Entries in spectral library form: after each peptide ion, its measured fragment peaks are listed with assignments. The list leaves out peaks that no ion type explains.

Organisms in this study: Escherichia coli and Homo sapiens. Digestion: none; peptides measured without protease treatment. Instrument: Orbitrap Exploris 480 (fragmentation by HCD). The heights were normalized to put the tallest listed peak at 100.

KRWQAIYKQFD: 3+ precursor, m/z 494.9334
"120.081","100.00" = imm F
"134.045","28.04" = y1
"136.076","40.22" = imm Y
"159.092","18.13" = imm W
"268.177","13.54" = b2-NH3
"281.113","26.42" = y2
"291.661","24.40" = b4-NH3²⁺
"292.165","40.62" = int. YK
"327.179","28.67" = b5-NH3²⁺
"335.692","11.53" = b5²⁺
"391.161","14.70" = y3-H2O
"392.234","11.60" = b6²⁺
"409.170","9.54" = y3
"420.224","20.74" = int. YKQ
"533.309","9.29" = int. IYKQ
"537.265","20.18" = y4
"537.813","14.56" = b8²⁺
"567.294","12.12" = int. YKQF
"582.314","17.20" = b4-NH3
"592.838","16.96" = b9-H2O²⁺
"593.335","23.29" = b9-NH3²⁺
"599.342","12.88" = b4
"601.844","20.91" = b9²⁺
"653.353","40.59" = b5-NH3
"670.378","30.76" = b5
"700.330","45.11" = y5
"766.433","13.60" = b6-NH3
"813.417","12.03" = y6
"929.499","9.84" = b7-NH3
"946.524","23.14" = b7
Confidence: 0.99

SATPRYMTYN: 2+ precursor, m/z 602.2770
"131.082","29.05" = a2
"133.061","73.83" = y1
"136.076","100.00" = imm Y
"159.077","31.13" = b2
"173.092","4.71" = int. AT
"237.123","13.28" = int. TY-CO
"242.113","6.13" = b3-H2O
"260.124","8.87" = b3
"265.118","7.32" = int. TY
"279.098","12.22" = y2-NH3
"296.124","18.82" = y2
"339.167","5.29" = b4-H2O
"357.177","4.51" = b4
"513.278","4.28" = b5
"649.309","8.58" = int. PRYMT
"676.342","4.30" = b6
"779.387","9.60" = a7
"807.380","14.27" = b7
"812.372","5.66" = int. PRYMTY
"880.435","18.81" = a8
"890.418","28.34" = b8-H2O
"908.430","43.82" = b8
"927.402","23.41" = y7-NH3
"944.429","48.93" = y7
"1027.463","7.27" = y8-H2O
"1028.457","9.77" = y8-NH3
"1043.498","35.79" = a9
"1045.479","15.56" = y8
"1053.483","5.28" = b9-H2O
"1071.494","27.03" = b9
Confidence: 0.99

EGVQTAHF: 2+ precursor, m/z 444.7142
"110.071","100.00" = imm H
"120.081","43.81" = imm F
"159.076","14.35" = a2
"169.061","22.95" = b2-H2O
"187.072","26.21" = b2
"268.129","19.83" = b3-H2O
"303.145","65.91" = y2
"310.150","23.21" = int. TAH
"374.186","25.48" = y3
"475.230","42.97" = y4
"585.275","17.51" = y5-H2O
"586.263","77.33" = y5-NH3
"603.288","31.76" = y5
"759.379","12.00" = y7
Confidence: 0.99

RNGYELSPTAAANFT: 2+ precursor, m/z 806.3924
"115.087","6.88" = int. AA-CO
"120.081","73.19" = imm F
"136.076","15.30" = imm Y
"143.082","11.84" = int. AA
"171.113","9.24" = int. PT-CO
"181.097","17.20" = int. PT-H2O
"186.088","15.89" = int. AN
"199.108","12.10" = int. PT
"234.124","29.32" = int. NF-CO
"249.124","13.04" = y2-H2O
"252.135","11.05" = int. PTA-H2O
"257.125","12.43" = int. AAN
"262.119","18.73" = int. NF
"267.134","30.27" = y2
"270.146","7.89" = int. PTA
"333.156","7.28" = int. ANF
"341.183","9.89" = int. PTAA
"363.167","11.70" = y3-H2O
"364.151","6.58" = y3-NH3
"404.194","7.18" = int. AANF
"491.236","7.06" = b4
"500.747","19.62" = b9-H2O²⁺
"506.226","6.85" = y5-NH3
"509.752","10.94" = b9²⁺
"526.262","9.80" = int. PTAAAN
"536.265","44.75" = b10-H2O²⁺
"545.271","16.36" = b10²⁺
"571.784","7.87" = b11-H2O²⁺
"580.789","25.63" = b11²⁺
"616.304","8.65" = b12²⁺
"620.279","24.45" = b5
"673.329","9.21" = b13²⁺
"705.370","9.06" = a6
"733.364","40.77" = b6
"746.862","26.51" = b14²⁺
"775.368","8.74" = y8-NH3
"792.396","21.97" = y8
"802.384","21.92" = b7-H2O
"820.396","100.00" = b7
"990.503","6.57" = a9
"1000.485","11.38" = b9-H2O
"1018.495","23.60" = b9
"1061.539","17.30" = a10
"1089.534","41.92" = b10
"1132.574","20.76" = a11
"1160.571","41.53" = b11
"1203.614","24.12" = a12
"1231.608","43.68" = b12
"1317.661","8.00" = a13
"1345.651","37.67" = b13
Confidence: 0.99